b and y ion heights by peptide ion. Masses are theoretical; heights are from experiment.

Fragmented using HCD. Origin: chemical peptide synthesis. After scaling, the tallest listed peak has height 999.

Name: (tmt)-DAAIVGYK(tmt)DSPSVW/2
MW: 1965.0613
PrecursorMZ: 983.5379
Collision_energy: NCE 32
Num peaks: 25
205.097 20 y1+
304.166 30 y2+
345.197 779 b1+
416.234 130 b2+
487.271 260 b3+
575.282 40 y5+
600.355 300 b4+
638.887 140 b8++
696.400 999 b9++
699.424 230 b5+
739.916 320 b10++
740.406 140 y11++
756.445 60 b6+
788.443 20 b11++
831.959 430 b12++
881.493 559 b13++
919.509 40 b7+
1047.567 80 y7+
1210.631 30 y8+
1267.652 100 y9+
1366.720 70 y10+
1391.793 20 b9+
1478.826 30 b10+
1479.804 20 y11+
1621.879 40 y13+

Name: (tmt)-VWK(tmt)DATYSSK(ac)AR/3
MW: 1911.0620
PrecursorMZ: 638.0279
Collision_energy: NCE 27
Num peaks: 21
175.119 150 y1+
246.156 20 y2+
329.239 170 b1+
436.792 100 b3++
494.305 999 b4++
503.294 20 y4+
515.318 20 b2+
529.824 160 b5++
580.347 150 b6++
590.326 60 y5+
661.879 70 b7++
699.383 40 y10++
705.395 50 b8++
748.911 60 b9++
753.389 50 y6+
792.423 210 y11++
833.964 70 b10++
854.437 50 y7+
869.482 100 b11++
925.474 200 y8+
1040.501 20 y9+

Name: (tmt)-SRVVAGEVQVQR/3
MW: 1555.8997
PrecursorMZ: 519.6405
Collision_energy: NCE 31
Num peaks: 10
175.119 666 y1+
237.155 166 b2++
464.774 666 b7++
514.309 666 b8++
530.305 333 y4+
578.338 999 b9++
627.872 500 b10++
629.373 333 y5+
691.901 333 b11++
815.437 166 y7+

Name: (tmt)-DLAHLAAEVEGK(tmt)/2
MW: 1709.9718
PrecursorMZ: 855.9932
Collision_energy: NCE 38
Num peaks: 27
345.197 709 b1+
376.276 200 y1+
425.753 40 b6++
433.297 619 y2+
458.281 599 b2+
461.271 30 b7++
525.793 30 b8++
529.318 999 b3+
562.340 340 y3+
591.838 50 y9++
661.408 270 y4+
666.377 869 b4+
683.898 10 y11++
779.461 400 b5+
790.451 170 y5+
850.498 280 b6+
861.488 340 y6+
921.536 140 b7+
932.525 559 y7+
1045.609 270 y8+
1050.578 170 b8+
1149.646 70 b9+
1182.668 170 y9+
1253.705 70 y10+
1278.689 70 b10+
1335.711 20 b11+
1366.789 40 y11+